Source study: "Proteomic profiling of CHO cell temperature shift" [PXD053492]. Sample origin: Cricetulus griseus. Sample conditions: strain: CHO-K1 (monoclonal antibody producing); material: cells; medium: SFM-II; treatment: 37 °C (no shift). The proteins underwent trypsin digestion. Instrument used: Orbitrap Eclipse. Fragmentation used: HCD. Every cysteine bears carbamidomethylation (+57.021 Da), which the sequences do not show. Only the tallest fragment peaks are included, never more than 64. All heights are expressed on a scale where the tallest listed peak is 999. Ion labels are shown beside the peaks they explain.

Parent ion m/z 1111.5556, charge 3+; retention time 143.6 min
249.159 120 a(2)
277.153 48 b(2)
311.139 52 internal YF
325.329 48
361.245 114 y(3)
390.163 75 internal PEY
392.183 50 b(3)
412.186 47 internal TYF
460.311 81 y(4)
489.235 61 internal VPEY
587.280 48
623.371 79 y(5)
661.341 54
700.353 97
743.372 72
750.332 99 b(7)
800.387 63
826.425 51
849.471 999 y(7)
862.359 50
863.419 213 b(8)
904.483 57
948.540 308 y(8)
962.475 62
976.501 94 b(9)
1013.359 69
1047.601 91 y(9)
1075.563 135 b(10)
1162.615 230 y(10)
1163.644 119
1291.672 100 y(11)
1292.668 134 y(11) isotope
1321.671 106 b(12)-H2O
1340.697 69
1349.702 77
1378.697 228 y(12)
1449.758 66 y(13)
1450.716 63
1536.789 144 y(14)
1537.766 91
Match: YIDAASELIVYTYFFSASEDVVPEYVTLK
P(correct): 99%
Not ruled out: nothing close
Mods: none
Formula: C158H230N30O49
Theoretical neutral mass: 3331.6428 Da
Error: +0.7 ppm
Bonds covered: 17 of 28
Neutral mass: 3331.645 Da
Stretches of unproven order: Y1-I2, A4-E7, Y11-F15, P23-E24, T27-K29